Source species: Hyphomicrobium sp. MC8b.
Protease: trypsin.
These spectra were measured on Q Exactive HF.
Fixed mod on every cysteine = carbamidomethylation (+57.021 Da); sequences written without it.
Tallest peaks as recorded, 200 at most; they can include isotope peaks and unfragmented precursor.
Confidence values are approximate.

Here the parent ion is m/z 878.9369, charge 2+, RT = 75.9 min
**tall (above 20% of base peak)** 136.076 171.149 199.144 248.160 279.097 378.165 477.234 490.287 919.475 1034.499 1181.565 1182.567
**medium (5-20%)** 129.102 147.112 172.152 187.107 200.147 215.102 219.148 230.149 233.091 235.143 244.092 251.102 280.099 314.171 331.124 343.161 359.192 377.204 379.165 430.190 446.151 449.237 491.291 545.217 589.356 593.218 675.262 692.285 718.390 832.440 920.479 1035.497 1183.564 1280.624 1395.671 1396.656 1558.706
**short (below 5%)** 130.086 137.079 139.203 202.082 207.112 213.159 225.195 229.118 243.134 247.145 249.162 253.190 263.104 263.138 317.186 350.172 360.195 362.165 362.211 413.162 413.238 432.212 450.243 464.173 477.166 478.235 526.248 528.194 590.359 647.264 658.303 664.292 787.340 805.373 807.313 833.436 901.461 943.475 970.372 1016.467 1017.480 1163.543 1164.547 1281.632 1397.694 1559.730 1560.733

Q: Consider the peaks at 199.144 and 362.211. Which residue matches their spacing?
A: The difference is 163.067, which corresponds to tyrosine (Y), residue mass 163.063.

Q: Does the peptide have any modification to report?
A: No reportable modification.

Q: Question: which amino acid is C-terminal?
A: Residue: lysine (K).

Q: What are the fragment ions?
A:
a2: 171.149
b2: 199.144
Imm-Y: 136.076
internal VYD: 378.165
internal YD: 279.097
y10: 1181.565
y4: 490.287
b4: 477.234
y2: 248.160
y9: 1034.499
y10 iso1: 1182.567
y8: 919.475
y3-H2O: 359.192
y5: 589.356
internal DSNE: 446.151
y3: 377.204
internal YD-CO: 251.102
y1-H2O: 129.102
y9 iso1: 1035.497
y4 iso1: 491.291
y12: 1395.671
y8 iso1: 920.479
y1: 147.112
y13: 1558.706
a4: 449.237
y10 iso2: 1183.564
internal SNE: 331.124
a2 iso1: 172.152
y11: 1280.624
internal VY-CO: 235.143
y6: 718.390
internal VYD iso1: 379.165
internal DV-CO: 187.107
internal SNEV: 430.190
y7: 832.440
internal VF-CO: 219.148
y2-H2O: 230.149
internal YD iso1: 280.099
internal DV: 215.102
b2 iso1: 200.147
internal NEV: 343.161
internal NE: 244.092
y10-H2O: 1163.543
b4 iso1: 478.235
internal LE: 243.134
a4 iso1: 450.243
internal VY: 263.138
internal VF: 247.145
y10-H2O iso1: 1164.547
y2 iso1: 249.162
Imm-Y iso1: 137.079
y11 iso1: 1281.632
y9-NH3: 1017.480
internal SN: 202.082
y3-H2O iso1: 360.195
y1-NH3: 130.086
internal VL: 213.159
y5 iso1: 590.359
y8-H2O: 901.461
internal FD: 263.104
b3: 362.211
y7 iso1: 833.436
internal EV: 229.118

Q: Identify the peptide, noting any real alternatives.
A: VVYDVFDSNEVLETK (0.99)

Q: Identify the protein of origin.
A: Putrescine-binding periplasmic protein (SAMN04488557_3933, A0A1I7NW60, Hyphomicrobium facile), residues 58 to 72 (other genes whose proteins hold it: 1).